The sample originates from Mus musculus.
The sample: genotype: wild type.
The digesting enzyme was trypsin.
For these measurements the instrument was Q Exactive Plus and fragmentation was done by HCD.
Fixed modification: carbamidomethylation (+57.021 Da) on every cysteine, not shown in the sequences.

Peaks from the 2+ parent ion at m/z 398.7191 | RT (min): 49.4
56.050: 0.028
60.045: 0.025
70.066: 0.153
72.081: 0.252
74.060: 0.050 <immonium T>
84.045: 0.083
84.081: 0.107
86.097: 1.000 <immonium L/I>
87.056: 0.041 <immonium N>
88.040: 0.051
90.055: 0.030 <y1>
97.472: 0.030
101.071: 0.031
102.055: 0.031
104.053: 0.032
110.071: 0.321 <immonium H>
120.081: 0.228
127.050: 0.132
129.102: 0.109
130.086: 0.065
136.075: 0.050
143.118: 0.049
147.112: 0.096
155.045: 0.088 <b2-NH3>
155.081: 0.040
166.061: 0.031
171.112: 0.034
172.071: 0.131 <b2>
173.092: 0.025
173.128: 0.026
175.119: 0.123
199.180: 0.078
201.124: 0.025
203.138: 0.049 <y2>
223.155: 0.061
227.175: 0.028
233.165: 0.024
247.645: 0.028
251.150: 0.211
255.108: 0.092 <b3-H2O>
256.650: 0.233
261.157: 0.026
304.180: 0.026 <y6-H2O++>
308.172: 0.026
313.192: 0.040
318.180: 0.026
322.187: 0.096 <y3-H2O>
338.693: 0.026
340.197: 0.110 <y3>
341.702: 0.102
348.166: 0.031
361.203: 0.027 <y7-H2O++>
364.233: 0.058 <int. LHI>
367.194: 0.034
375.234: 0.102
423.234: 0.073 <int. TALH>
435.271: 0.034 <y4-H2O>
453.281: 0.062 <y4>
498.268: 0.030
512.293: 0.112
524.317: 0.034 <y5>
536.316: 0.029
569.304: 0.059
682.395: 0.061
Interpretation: GNTALHIA - 90%
Molecular formula: C34H57N11O11
Theoretical neutral mass: 795.4239 Da
Intensity explained: 42%
Bond coverage: 6 of 7
Neutral mass: 795.424 Da
Cleavage: one end was not made by the enzyme
Order not shown by the fragments: G1-N2